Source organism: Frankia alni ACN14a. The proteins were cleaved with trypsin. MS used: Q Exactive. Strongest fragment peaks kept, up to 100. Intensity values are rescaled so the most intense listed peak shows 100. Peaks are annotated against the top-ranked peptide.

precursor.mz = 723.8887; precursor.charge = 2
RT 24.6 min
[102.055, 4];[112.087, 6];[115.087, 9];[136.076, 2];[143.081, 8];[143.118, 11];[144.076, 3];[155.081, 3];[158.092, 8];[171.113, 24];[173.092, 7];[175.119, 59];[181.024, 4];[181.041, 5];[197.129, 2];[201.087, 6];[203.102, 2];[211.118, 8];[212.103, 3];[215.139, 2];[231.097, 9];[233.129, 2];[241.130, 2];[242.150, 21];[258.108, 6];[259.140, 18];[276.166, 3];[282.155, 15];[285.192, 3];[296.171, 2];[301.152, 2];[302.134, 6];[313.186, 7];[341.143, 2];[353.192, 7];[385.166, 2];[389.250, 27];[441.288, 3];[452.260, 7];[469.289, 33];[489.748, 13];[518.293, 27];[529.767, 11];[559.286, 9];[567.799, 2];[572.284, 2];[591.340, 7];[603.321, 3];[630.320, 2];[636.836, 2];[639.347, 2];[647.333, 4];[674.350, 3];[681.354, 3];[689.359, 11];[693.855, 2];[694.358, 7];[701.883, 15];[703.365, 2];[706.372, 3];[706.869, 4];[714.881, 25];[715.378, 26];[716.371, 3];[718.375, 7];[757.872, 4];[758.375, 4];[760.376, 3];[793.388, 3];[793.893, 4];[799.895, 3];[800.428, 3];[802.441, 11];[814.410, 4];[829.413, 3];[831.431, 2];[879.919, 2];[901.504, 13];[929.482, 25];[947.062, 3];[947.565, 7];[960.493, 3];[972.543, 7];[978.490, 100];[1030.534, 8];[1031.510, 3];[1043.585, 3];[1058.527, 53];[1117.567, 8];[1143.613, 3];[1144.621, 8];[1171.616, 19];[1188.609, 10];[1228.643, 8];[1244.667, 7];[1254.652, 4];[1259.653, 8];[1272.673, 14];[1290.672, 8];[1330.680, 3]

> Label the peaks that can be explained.
102.055 immonium E | 112.087 immonium R-17 | 115.087 int AA-28 | 136.076 immonium Y | 143.081 int AA | 143.118 a2 | 158.092 y1-17 | 171.113 b2 | 173.092 int AE-28 | 175.119 y1 | 197.129 int IT-18 | 201.087 int AE | 215.139 int IT | 242.150 b3 | 259.140 y2-17 | 276.166 y2 | 285.192 a4 | 313.186 b4 | 389.250 y3 | 452.260 b5-17 | 469.289 b5 | 489.748 y8^2+ | 518.293 y4 | 529.767 b10^2+ | 559.286 y9-17^2+ | 567.799 y9^2+ | 603.321 y10^2+ | 636.836 b12^2+ | 647.333 y5 | 674.350 y12^2+ | 714.881 precursor-18^2+ | 715.378 precursor-17^2+ | 718.375 y6 | 929.482 b9 | 978.490 y8 | 1030.534 a10 | 1058.527 b10 | 1117.567 y9-17 | 1143.613 a11 | 1171.616 b11 | 1188.609 y10-17 | 1254.652 b12-18 | 1330.680 y12-17

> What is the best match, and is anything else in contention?
VAAARPYAEEITR
Probability correct: 99%

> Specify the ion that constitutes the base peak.
mz=978.490; ion=y8; description=the last 8 residues (PYAEEITR), charge 1+

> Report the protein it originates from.
ATP synthase gamma chain (atpG, Q0RDB3), residues 16 to 28.

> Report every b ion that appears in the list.
b2, b3, b4, b5, b9, b10, b11 and b12.

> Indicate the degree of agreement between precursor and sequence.
The computed m/z is 723.8886; the error is therefore +0.1 ppm.